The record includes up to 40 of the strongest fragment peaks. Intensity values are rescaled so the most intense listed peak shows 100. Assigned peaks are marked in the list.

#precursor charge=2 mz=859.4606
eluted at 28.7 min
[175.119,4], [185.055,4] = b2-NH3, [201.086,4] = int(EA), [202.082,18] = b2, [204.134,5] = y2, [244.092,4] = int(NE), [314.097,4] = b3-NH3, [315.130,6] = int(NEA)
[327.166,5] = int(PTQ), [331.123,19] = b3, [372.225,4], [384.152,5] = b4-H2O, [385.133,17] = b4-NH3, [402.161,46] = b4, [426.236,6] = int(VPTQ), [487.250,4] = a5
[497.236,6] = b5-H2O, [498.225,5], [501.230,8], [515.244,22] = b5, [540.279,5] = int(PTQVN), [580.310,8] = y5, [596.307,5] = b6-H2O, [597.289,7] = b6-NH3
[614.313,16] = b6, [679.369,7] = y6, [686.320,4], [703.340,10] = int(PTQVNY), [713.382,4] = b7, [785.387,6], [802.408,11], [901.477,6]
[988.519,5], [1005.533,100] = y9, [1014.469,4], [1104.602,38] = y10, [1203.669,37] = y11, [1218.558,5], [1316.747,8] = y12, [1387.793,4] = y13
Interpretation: SNEAIVVPTQVNYVGK
ID confidence: 0.99
Not ruled out: none found
Calculated monoisotopic mass: 1716.9046 Da; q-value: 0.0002; Neutral mass: 1716.907 Da

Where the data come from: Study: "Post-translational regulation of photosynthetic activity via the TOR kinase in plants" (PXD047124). The sample originates from Nicotiana benthamiana. Recorded for this sample: material: leaf; treatment: biotin labelling; time: 30 min; extract: streptavidin enrichment of biotinylated proteins. Enzymatic digestion was performed using trypsin. Fragment spectra were generated by HCD and measured on Q Exactive.